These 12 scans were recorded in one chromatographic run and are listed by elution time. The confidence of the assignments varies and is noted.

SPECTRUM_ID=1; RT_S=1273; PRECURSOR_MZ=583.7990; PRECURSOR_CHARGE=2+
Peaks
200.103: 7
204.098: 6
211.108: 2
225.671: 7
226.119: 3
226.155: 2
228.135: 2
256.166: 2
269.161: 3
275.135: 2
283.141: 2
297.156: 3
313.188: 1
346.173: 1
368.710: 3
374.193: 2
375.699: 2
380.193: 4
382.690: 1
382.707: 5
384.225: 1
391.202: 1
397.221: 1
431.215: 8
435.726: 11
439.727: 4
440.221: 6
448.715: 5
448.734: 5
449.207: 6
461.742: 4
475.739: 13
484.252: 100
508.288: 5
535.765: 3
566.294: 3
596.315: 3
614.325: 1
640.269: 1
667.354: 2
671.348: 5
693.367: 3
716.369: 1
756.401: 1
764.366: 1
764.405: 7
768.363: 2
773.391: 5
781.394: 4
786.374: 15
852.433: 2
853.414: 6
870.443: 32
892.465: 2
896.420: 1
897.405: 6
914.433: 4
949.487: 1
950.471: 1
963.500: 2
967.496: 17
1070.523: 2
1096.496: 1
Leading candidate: GAAPPGQKGQANA (confident, 99%)
Calculated mass: 1165.5840 Da | Precursor error: -0.5 ppm | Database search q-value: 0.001 | From protein: Microtubule-associated protein tau (MAPT, P10636) | Protein positions: 473-485
Fragment matches: 200.103 = b3, 204.098 = y2, 269.161 = a4, 275.135 = y3, 283.141 = int(PGQ), 297.156 = b4, 374.193 = b9-NH3++, 380.193 = int(PPGQ), 382.707 = b9++, 435.726 = y9++, 475.739 = y10-NH3++, 484.252 = y10++, 508.288 = int(PPGQK), 596.315 = int(PGQKGQ), 716.369 = y7, 764.405 = b9, 773.391 = y8, 853.414 = y9-NH3, 870.443 = y9, 892.465 = b10, 950.471 = y10-NH3, 963.500 = b11, 967.496 = y10

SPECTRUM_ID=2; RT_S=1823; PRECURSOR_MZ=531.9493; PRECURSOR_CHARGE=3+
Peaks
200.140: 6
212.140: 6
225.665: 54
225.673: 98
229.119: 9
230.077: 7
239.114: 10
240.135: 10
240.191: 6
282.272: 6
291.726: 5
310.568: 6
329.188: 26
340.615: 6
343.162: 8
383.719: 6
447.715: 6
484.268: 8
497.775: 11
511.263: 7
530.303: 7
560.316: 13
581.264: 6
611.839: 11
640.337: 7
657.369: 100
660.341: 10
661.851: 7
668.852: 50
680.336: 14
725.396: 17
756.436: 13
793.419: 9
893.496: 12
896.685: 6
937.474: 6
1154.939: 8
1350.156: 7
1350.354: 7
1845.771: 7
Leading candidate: GSLDNITHVPGGGNKK (fairly confident, 90%)
Calculated mass: 1592.8271 Da | Precursor error: -0.6 ppm | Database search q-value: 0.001 | From protein: Microtubule-associated protein tau (MAPT, P10636) | Protein positions: 672-687
Fragment matches: 229.119 = int(LD), 230.077 = int(DN), 239.114 = int(TH), 240.135 = b3-H2O, 329.188 = y7++, 343.162 = int(LDN), 497.775 = y10++, 511.263 = int(PGGGNK), 560.316 = y6, 640.337 = y7-NH3, 657.369 = y7, 660.341 = y13-NH3++, 668.852 = y13++, 725.396 = y14++, 756.436 = y8, 893.496 = y9, 937.474 = b9

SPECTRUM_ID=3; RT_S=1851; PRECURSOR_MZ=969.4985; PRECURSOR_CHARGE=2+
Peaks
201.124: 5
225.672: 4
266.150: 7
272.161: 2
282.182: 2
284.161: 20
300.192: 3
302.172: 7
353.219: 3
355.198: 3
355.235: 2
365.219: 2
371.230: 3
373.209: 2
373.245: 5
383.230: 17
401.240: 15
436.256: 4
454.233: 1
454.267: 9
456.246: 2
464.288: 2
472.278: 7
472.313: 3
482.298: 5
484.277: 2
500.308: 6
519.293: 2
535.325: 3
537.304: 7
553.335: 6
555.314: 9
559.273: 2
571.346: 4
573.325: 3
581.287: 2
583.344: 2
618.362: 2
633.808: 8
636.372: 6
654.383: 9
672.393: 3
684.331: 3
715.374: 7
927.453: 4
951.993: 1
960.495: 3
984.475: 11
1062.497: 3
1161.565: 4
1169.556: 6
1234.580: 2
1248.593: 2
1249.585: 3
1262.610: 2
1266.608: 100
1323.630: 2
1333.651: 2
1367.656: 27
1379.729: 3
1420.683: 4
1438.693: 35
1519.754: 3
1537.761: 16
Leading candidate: VTTVVATPGQGPDRPQEVS (confident, 99%)
Calculated mass: 1936.9854 Da | Precursor error: -1.5 ppm | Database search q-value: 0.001 | From protein: Glycogen synthase kinase-3 beta (GSK3B, P49841) | Protein positions: 37-55
Fragment matches: 201.124 = b2, 272.161 = int(VAT), 282.182 = int(TVV-H2O), 284.161 = b3-H2O, 300.192 = int(TVV), 302.172 = b3, 371.230 = int(TVVA), 373.245 = a4, 383.230 = b4-H2O, 401.240 = b4, 454.233 = int(PQEV), 472.313 = a5, 482.298 = b5-H2O, 500.308 = b5, 553.335 = b6-H2O, 559.273 = y5, 571.346 = b6, 633.808 = y12++, 654.383 = b7-H2O, 672.393 = b7, 684.331 = y13++, 715.374 = y6, 927.453 = y8, 960.495 = precursor-H2O++, 984.475 = y9, 1169.556 = y11, 1248.593 = y12-H2O, 1249.585 = y12-NH3, 1266.608 = y12, 1367.656 = y13, 1379.729 = b14, 1420.683 = y14-H2O, 1438.693 = y14, 1519.754 = y15-H2O, 1537.761 = y15

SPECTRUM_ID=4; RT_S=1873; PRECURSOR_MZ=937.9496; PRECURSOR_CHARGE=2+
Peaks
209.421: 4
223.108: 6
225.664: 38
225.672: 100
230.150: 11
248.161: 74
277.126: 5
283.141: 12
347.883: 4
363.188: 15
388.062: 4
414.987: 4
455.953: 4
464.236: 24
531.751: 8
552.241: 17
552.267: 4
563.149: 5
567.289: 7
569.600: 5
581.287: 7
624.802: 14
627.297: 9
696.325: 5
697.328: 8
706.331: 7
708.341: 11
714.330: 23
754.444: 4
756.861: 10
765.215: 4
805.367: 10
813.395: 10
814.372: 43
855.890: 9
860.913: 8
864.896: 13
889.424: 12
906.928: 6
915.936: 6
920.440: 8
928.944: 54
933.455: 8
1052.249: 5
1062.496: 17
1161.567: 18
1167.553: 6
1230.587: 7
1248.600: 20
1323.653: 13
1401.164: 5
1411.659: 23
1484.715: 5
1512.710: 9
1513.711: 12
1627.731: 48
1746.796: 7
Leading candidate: PGQGPDRPQEVSYTDTK (confident, 99%)
Calculated mass: 1873.8806 Da | Precursor error: +2.1 ppm | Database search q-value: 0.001 | From protein: Glycogen synthase kinase-3 beta (GSK3B, P49841) | Protein positions: 44-60
Fragment matches: 230.150 = y2-H2O, 248.161 = y2, 283.141 = b3, 363.188 = y3, 464.236 = y4, 531.751 = b10++, 552.241 = b6, 581.287 = b11++, 624.802 = b12++, 627.297 = y5, 696.325 = y6-H2O, 697.328 = b13-H2O++, 706.331 = b13++, 708.341 = b7, 714.330 = y6, 756.861 = b14++, 805.367 = b15-H2O++, 813.395 = y7, 814.372 = b15++, 855.890 = b16-H2O++, 860.913 = y15++, 864.896 = b16++, 889.424 = y16++, 928.944 = precursor-H2O++, 933.455 = b9, 1062.496 = b10, 1161.567 = b11, 1167.553 = y10, 1230.587 = b12-H2O, 1248.600 = b12, 1323.653 = y11, 1411.659 = b13, 1484.715 = a14, 1512.710 = b14, 1513.711 = b14 M+1, 1627.731 = b15

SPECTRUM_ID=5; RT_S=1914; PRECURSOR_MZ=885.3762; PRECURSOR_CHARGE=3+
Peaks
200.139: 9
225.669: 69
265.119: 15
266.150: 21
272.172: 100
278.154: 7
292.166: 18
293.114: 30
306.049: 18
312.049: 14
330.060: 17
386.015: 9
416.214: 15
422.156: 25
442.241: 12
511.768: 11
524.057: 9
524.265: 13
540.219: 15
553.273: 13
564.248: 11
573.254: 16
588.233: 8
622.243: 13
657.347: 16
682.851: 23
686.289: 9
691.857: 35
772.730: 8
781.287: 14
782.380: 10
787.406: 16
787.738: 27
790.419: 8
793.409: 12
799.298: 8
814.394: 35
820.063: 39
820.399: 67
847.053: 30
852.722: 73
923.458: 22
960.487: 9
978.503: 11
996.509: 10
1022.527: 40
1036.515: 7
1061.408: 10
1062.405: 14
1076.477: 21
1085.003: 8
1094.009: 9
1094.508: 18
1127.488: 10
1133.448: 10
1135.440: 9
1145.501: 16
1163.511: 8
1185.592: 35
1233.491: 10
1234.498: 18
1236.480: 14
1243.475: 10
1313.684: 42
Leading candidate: AKTDHGAEIVYKS[Phospho]PVVS[Phospho]GDTS[Phospho]PR (fairly confident, 85%); alternatively AKTDHGAEIVYKS[Phospho]PVVS[Phospho]GDT[Phospho]SPR (doubtful, 5%)
Same sequence; the site is what is uncertain.
Calculated mass: 2653.1227 Da | Precursor error: -6.0 ppm | From protein: Microtubule-associated protein tau (MAPT, P10636) | Protein positions: 701-723
Fragment matches, assuming the first: 200.139 = b2, 272.172 = y2, 416.214 = b4, 442.241 = y4-H3PO4, 511.768 = b10++, 540.219 = y4, 553.273 = b5, 622.243 = y11-H3PO4++, 657.347 = b12++, 686.289 = y12-H3PO4++, 691.857 = b13-H3PO4++, 781.287 = y7-H3PO4, 852.722 = precursor-H3PO4+++, 923.458 = b9, 1022.527 = b10, 1076.477 = y10-H3PO4, 1185.592 = b11, 1243.475 = y11-H3PO4, 1313.684 = b12

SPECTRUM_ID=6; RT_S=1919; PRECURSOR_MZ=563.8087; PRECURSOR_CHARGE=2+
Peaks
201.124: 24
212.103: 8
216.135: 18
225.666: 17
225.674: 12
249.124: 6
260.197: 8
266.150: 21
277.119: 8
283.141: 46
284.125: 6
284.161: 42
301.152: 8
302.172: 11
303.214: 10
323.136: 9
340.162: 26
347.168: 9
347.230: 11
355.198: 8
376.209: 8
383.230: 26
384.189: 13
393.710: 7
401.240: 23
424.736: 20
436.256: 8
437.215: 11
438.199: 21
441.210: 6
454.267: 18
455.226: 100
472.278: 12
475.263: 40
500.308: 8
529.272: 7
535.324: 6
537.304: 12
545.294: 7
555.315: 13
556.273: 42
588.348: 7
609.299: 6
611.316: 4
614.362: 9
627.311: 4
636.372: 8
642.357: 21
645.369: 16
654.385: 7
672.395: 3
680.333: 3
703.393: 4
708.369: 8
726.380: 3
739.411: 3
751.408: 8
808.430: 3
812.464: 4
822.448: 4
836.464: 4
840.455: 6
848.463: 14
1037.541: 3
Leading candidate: VTTVVATPGQGP (confident, 99%)
Calculated mass: 1125.6030 Da | Precursor error: -0.1 ppm | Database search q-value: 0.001 | From protein: Glycogen synthase kinase-3 beta (GSK3B, P49841) | Protein positions: 37-48
Fragment matches: 201.124 = b2, 283.141 = y3-H2O, 284.125 = y3-NH3, 284.161 = b3-H2O, 301.152 = y3, 302.172 = b3, 340.162 = y4-H2O, 383.230 = b4-H2O, 384.189 = int(TPGQ), 401.240 = b4, 438.199 = y5-NH3, 455.226 = y5, 500.308 = b5, 556.273 = y6, 609.299 = y7-H2O, 627.311 = y7, 654.385 = b7-H2O, 672.395 = b7, 708.369 = y8-H2O, 726.380 = y8

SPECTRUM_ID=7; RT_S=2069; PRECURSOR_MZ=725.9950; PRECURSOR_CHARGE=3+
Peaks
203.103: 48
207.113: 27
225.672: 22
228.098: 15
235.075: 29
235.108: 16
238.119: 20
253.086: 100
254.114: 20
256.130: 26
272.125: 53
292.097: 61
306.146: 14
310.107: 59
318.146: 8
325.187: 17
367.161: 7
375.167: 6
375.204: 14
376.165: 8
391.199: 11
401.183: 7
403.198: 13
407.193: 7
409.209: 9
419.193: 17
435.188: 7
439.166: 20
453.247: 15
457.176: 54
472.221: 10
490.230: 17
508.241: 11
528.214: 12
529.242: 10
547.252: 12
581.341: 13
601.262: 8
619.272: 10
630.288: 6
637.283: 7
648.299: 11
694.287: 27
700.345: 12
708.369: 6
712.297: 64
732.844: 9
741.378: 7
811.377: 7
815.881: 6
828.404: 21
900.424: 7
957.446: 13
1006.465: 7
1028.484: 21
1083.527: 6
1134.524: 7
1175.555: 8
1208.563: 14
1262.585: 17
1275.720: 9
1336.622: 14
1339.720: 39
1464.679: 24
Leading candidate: TTSFAESC[Carbamidomethyl]KPVQQPSAFGSM[Oxidation] (confident, 99%)
Calculated mass: 2174.9613 Da | Precursor error: +0.9 ppm | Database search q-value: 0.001 | From protein: Glycogen synthase kinase-3 beta (GSK3B, P49841) | Protein positions: 7-26
Fragment matches: 203.103 = b2, 207.113 = int(SF-CO), 235.075 = y2-H2O, 235.108 = int(SF), 238.119 = int(PSA-H2O), 253.086 = y2, 256.130 = int(PSA), 272.125 = b3-H2O, 292.097 = y3-H2O, 306.146 = int(SFA), 310.107 = y3, 325.187 = int(PVQ), 376.165 = int(SC[Carbamidomethyl]K), 403.198 = int(PSAF), 407.193 = int(TSFA), 419.193 = b4-H2O, 435.188 = int(SFAE), 439.166 = y4-H2O, 453.247 = int(PVQQ), 457.176 = y4, 490.230 = b5-H2O, 508.241 = b5, 528.214 = y5, 547.252 = int(PSAFGS), 619.272 = b6-H2O, 637.283 = b6, 648.299 = y7-CH4SO, 694.287 = y7-H2O, 712.297 = y7, 732.844 = b13++, 815.881 = b15-H2O++, 1208.563 = b11, 1336.622 = b12, 1464.679 = b13

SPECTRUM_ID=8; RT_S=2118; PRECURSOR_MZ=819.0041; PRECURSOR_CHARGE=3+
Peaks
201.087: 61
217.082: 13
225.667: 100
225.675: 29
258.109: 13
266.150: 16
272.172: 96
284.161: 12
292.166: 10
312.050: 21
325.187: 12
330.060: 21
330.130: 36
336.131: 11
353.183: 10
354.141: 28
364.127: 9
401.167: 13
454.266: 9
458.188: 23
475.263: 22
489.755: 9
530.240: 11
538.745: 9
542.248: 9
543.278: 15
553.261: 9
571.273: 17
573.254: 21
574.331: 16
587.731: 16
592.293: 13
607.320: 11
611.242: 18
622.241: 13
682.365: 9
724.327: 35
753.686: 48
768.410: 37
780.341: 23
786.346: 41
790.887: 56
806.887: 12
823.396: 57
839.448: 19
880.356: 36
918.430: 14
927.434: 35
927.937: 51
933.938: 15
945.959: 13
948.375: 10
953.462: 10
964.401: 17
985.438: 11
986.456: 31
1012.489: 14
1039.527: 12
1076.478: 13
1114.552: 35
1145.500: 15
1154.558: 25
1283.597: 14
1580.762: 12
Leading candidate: TDHGAEIVYKS[Phospho]PVVS[Phospho]GDTS[Phospho]PR (leaning, 80%); alternatively TDHGAEIVYKS[Phospho]PVVSGDT[Phospho]S[Phospho]PR (doubtful, 10%); alternatively TDHGAEIVYKS[Phospho]PVVS[Phospho]GDT[Phospho]SPR (doubtful, 5%)
Same sequence; the site is what is uncertain.
From protein: Microtubule-associated protein tau (MAPT, P10636) | Protein positions: 703-723
Fragment matches, assuming the first: 217.082 = b2, 258.109 = int(GAE), 272.172 = y2, 336.131 = b3-H2O, 354.141 = b3, 364.127 = int(S[Phospho]PV), 538.745 = y10-H3PO4++, 587.731 = y10++, 592.293 = b11-H3PO4++, 611.242 = b6, 622.241 = y11-H3PO4++, 724.327 = b7, 786.346 = precursor-H3PO4+++, 823.396 = b8, 880.356 = y8-H3PO4, 986.456 = b9, 1076.478 = y10-H3PO4, 1114.552 = b10

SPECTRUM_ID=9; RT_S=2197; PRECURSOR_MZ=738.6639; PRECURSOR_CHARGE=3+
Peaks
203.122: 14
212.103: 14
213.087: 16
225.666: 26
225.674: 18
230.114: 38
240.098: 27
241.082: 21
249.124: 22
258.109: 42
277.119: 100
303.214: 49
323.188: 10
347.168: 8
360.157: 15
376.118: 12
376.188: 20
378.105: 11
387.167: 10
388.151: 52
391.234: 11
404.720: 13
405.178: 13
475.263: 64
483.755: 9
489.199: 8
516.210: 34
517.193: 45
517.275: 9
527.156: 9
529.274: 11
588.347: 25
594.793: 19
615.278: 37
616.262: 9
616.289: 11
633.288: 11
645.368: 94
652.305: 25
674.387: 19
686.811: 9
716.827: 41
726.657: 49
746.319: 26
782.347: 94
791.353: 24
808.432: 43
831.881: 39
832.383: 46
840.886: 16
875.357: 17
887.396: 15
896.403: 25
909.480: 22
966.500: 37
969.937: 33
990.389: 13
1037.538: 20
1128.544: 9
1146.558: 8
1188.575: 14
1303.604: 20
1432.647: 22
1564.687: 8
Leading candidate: none found

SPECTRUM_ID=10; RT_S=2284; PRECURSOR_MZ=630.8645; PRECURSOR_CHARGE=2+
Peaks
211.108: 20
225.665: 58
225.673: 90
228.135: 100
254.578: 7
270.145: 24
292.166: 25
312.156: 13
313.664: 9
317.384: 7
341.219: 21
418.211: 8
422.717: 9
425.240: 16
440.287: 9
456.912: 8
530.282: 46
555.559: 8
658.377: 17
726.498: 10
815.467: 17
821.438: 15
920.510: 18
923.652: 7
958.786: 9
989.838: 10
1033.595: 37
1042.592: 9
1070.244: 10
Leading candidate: VQIVYKPVDLS (confident, 99%)
Calculated mass: 1259.7125 Da | Precursor error: +1.5 ppm | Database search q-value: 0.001 | From protein: Microtubule-associated protein tau (MAPT, P10636) | Protein positions: 623-633
Fragment matches: 211.108 = b2-NH3, 228.135 = b2, 292.166 = int(YK), 312.156 = int(PVD), 341.219 = b3, 425.240 = int(PVDL), 440.287 = b4, 530.282 = y5, 658.377 = y6, 821.438 = y7, 920.510 = y8, 1033.595 = y9, 1042.592 = b9

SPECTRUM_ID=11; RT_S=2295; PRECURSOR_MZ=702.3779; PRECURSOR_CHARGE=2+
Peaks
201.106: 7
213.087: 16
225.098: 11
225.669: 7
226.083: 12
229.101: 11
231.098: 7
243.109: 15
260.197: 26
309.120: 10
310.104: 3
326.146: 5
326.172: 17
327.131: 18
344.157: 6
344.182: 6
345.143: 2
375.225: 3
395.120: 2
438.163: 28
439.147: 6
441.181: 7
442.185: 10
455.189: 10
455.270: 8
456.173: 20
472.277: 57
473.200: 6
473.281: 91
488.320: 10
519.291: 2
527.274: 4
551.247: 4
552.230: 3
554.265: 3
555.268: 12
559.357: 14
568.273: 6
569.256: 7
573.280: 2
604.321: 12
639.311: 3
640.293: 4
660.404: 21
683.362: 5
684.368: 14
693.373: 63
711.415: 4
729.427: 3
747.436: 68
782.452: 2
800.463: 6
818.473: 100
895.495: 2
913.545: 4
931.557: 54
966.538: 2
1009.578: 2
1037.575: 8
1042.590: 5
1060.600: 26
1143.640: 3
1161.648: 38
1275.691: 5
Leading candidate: QNTELASTASLLR (confident, 99%)
Calculated mass: 1402.7416 Da | Precursor error: -0.3 ppm | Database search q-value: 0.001 | From protein: Transcription factor JunD (JUND, P17535) | Protein positions: 306-318
Fragment matches: 213.087 = int(TE-H2O), 225.098 = b2-H2O, 226.083 = b2-NH3, 231.098 = int(TE), 243.109 = b2, 326.146 = b3-H2O, 326.172 = int(TEL-H2O), 327.131 = b3-NH3, 344.157 = b3, 344.182 = int(TEL), 345.143 = int(NTE), 455.189 = b4-H2O, 456.173 = b4-NH3, 473.200 = b4, 488.320 = y4, 559.357 = y5, 568.273 = b5-H2O, 569.256 = b5-NH3, 639.311 = b6-H2O, 640.293 = b6-NH3, 660.404 = y6, 693.373 = precursor-H2O++, 729.427 = y7-H2O, 747.436 = y7, 800.463 = y8-H2O, 818.473 = y8, 913.545 = y9-H2O, 931.557 = y9, 1042.590 = y10-H2O, 1060.600 = y10, 1143.640 = y11-H2O, 1161.648 = y11, 1275.691 = y12

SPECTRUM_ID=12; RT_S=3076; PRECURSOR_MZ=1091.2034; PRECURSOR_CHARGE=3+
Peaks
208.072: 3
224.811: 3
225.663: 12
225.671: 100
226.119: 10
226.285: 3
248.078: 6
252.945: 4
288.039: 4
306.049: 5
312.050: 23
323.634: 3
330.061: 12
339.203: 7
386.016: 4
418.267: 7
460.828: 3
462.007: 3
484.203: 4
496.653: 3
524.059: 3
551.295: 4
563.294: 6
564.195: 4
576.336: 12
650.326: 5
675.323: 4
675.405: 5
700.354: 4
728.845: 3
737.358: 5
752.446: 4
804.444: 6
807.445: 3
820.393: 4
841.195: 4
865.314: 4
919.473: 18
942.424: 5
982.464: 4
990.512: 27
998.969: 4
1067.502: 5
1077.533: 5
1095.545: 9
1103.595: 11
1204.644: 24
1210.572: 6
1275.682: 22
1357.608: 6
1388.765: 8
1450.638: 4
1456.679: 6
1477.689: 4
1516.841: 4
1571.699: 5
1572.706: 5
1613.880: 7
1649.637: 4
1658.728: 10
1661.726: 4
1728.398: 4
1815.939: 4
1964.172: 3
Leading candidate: HLSNVSST[Formyl]GSIDMVDSPQLATLADEVSASLAK (doubtful, 20%); alternatively HLSNVS[Formyl]STGSIDMVDSPQLATLADEVSASLAK (doubtful, 20%); alternatively HLSNVSS[Formyl]TGSIDMVDSPQLATLADEVSASLAK (doubtful, 20%); alternatively HLSNVSSTGS[Formyl]IDMVDSPQLATLADEVSASLAK (doubtful, 20%); alternatively other (doubtful, 20%)
Same sequence; the site is what is uncertain.
From protein: Microtubule-associated protein tau (MAPT, P10636) | Protein positions: 724-755
Fragment matches, assuming the first: 339.203 = int(PQL), 418.267 = y4, 551.295 = b5, 576.336 = y6, 675.405 = y7, 728.845 = b14++, 804.444 = y8, 807.445 = y16++, 919.473 = y9, 942.424 = b18++, 990.512 = y10, 998.969 = b19++, 1103.595 = y11, 1204.644 = y12, 1275.682 = y13, 1357.608 = b13, 1388.765 = y14, 1456.679 = b14, 1571.699 = b15, 1572.706 = b15 M+1, 1613.880 = y16, 1658.728 = b16, 1815.939 = y18

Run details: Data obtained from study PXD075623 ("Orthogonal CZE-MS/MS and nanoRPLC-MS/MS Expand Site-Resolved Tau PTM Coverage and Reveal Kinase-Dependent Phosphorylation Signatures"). Taxonomy: Homo sapiens. Sample details: material: recombinant tau protein; treatment: GSK3β in vitro phosphorylation; tau isoform: 0N3R. The protease here was trypsin. These are HCD spectra acquired on Orbitrap Exploris 480.